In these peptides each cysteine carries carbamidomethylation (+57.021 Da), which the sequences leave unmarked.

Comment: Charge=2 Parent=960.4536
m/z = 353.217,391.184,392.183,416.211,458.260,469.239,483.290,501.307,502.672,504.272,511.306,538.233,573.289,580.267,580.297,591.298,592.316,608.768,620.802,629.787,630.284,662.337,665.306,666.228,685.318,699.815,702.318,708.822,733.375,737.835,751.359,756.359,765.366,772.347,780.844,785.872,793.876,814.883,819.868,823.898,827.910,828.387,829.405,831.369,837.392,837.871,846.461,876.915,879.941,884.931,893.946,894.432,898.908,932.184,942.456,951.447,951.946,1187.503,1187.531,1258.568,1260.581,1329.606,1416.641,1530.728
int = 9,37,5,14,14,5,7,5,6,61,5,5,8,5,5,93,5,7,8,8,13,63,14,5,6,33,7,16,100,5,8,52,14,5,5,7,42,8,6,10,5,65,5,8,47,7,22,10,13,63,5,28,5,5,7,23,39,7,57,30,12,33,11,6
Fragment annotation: 391.18 y4+; 504.27 y5+ +L; 591.30 y6+ +S; 662.34 y7+ +A; 733.38 y8+ +A; 846.46 y9+ +I; 702.32 b7+; 831.37 b8+ +E; 1187.53 b11+ +ENI; 1258.57 b12+ +A; 629.79 b12++; 1329.61 b13+ +A; 665.31 b13++; 1416.64 b14+ +S; 708.82 b14++; 765.37 b15++ +L; 793.88 b16++ +G; 837.39 b17++ +S; 573.29 y6-H2O+; 699.82 b14-H2O++; 756.36 b15-H2O++; 828.39 b17-H2O++; 884.93 b18-H2O++; 951.45 precursor-H2O++; 951.95 precursor-NH3++
Top hit: ASGENSREENIAASLGSLD
Match confidence: almost certain
Modifications: none; Theoretical neutral mass: 1918.8868 Da; Matched intensity: 76%; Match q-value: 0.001; Termini: one end was not made by the enzyme; Order taken from the database: A1-R7, E9-N10, L18-D19

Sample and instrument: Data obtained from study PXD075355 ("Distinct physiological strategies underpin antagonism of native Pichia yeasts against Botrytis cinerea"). The study covers Pichia kudriavzevii and Pichia kluyveri. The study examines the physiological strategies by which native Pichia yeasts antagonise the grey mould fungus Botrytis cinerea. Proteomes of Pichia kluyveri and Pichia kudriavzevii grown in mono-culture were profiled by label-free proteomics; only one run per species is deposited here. Recorded for this sample: material: cells from culture; treatment: mono-culture. The digestion used trypsin. Measurements were performed with timsTOF Pro as the instrument.